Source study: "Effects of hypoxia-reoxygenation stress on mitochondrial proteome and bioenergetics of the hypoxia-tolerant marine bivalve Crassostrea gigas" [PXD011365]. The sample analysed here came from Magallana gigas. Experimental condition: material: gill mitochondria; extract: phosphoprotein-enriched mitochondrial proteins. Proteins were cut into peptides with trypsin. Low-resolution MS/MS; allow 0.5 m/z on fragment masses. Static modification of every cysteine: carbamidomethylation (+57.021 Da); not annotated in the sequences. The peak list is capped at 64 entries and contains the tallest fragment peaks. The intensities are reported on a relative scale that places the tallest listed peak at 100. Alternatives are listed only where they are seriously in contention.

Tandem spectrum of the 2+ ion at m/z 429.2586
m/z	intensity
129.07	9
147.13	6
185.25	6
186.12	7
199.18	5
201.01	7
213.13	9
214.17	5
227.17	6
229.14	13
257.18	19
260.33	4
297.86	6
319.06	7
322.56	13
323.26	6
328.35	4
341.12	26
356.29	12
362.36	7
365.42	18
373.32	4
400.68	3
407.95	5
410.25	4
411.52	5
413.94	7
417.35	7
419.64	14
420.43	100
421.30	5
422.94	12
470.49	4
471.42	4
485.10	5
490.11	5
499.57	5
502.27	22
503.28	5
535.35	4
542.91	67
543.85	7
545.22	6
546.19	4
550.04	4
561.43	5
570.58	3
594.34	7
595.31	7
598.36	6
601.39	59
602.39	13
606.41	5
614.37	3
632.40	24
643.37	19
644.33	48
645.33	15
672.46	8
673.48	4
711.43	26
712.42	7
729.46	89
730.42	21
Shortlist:
#1 GAGAVELIK, 0.99
Error: +1.0 ppm
Intensity explained: 51%
Bond coverage: 7 of 8
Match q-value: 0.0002
Precursor neutral mass: 856.503 Da
Residues whose order the peaks leave open: G1-A2
Annotated peaks: 129.07 -> b2; 147.13 -> y1; 186.12 -> b3; 229.14 -> a4; 257.18 -> b4; 260.33 -> y2; 356.29 -> b5 or y3-NH3; 365.42 -> y7^2+; 373.32 -> y3; 420.43 -> precursor-H2O^2+; 502.27 -> y4; 503.28 -> y4 isotope; 598.36 -> b7; 601.39 -> y5; 602.39 -> y5 isotope; 672.46 -> y6; 673.48 -> y6 isotope; 711.43 -> b8; 729.46 -> y7; 730.42 -> y7 isotope